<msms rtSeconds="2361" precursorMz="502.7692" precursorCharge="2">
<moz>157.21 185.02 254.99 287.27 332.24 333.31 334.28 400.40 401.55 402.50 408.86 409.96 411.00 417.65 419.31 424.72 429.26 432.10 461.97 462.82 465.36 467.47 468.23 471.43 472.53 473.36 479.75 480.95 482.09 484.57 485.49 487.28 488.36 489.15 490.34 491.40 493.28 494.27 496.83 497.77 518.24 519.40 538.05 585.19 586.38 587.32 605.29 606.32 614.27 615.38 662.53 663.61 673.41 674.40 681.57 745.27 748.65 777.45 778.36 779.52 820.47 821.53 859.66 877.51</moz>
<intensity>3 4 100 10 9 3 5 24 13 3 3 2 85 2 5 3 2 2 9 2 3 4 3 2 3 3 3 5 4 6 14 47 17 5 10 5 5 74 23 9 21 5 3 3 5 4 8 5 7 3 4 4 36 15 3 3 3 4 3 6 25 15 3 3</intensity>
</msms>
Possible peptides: {"ALFWSPAGR": "high"}
Formula: C48H69N13O11
Precursor mass error: -0.1 ppm
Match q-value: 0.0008
Precursor neutral mass: 1003.524 Da
Cleavage: one end was not made by the enzyme
Fragment assignments:
ion	m/z
y7(2+)	411.00
y5	487.28
y6	673.41
y7	820.47
y4	400.40
b4	518.24
y5 iso1	488.36
y6 iso1	674.40
y7 iso1	821.53
a4	490.34
b3	332.24
b5	605.29
b4 iso1	519.40

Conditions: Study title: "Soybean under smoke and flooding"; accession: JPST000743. Experimental condition: organism: Glycine max. Protease: trypsin. The measurements were made on LTQ Orbitrap. MS2 resolution: low (0.5 m/z tolerance).